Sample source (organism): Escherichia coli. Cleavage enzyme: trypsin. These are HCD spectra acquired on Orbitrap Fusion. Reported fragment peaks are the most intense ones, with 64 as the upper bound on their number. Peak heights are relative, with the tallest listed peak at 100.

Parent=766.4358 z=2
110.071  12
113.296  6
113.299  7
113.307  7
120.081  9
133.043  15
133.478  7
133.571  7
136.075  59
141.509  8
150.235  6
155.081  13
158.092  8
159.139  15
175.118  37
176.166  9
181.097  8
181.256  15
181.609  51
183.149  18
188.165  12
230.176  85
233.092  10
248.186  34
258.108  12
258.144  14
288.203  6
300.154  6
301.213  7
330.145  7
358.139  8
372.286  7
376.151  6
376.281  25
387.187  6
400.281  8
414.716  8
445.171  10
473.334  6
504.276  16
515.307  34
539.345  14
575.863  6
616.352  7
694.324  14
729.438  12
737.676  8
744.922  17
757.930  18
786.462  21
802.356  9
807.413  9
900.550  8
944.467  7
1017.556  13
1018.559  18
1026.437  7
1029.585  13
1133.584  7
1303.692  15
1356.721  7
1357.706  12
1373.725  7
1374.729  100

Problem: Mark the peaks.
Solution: 175.118 [y1 +R], 504.276 [y4 +TVE], 1017.556 [y9], 400.281 [b2 +(tmt)-GL], 515.307 [b3 +D], 616.352 [b4 +T], 729.438 [b5 +L], 786.462 [b6 +G], 158.092 [y1-NH3], 372.286 [a2], 757.930 [precursor-NH3++]

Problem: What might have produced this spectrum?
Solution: (tmt)-GLDTLGIETVER
Confidence: near certain
Could also be: n/a

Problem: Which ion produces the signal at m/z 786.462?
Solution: The peak at m/z 786.462 is b6: the first 6 residues (GLDTLG), charge 1+.

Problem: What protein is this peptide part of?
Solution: Arginine--tRNA ligase (argS, Q8XCH2), residues 565 to 576.